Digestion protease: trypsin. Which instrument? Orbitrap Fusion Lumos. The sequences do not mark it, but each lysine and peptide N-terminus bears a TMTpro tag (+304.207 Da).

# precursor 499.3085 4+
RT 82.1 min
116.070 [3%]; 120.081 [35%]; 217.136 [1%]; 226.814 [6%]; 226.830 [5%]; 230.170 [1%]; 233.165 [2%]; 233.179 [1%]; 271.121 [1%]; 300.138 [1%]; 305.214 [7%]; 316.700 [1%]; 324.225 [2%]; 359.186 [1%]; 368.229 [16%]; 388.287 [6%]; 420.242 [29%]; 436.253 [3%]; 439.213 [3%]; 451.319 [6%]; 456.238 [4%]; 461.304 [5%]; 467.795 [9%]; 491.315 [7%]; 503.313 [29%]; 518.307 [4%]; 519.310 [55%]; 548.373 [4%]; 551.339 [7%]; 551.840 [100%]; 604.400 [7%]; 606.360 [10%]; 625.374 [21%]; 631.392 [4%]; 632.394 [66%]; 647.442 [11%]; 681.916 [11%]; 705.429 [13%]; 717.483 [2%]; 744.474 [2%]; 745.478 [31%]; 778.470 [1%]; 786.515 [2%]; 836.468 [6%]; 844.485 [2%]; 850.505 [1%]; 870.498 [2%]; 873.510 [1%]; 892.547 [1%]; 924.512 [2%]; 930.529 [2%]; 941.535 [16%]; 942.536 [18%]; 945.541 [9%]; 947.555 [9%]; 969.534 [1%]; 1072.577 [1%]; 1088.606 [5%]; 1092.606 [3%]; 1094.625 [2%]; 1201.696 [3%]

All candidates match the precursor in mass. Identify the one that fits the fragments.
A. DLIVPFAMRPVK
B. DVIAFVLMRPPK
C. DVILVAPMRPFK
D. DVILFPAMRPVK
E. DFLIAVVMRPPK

Answer: D

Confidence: confident, 99%
Peak assignments:
y1	451.319
y3	647.442
y3^2	324.225
y5^2	467.795
y6^2	503.313
y7^2	551.840
y7^3	368.229
y8^2	625.374
y9^2	681.916
b1	420.242
b2	519.310
b3	632.394
b4	745.478
b5	892.547
y4-NH3	786.515
a2	491.315
a3	604.400
a4	717.483
PAM internal	300.138
AMR internal	359.186
PAMR internal	456.238
immonium F	120.081
tag ion	305.214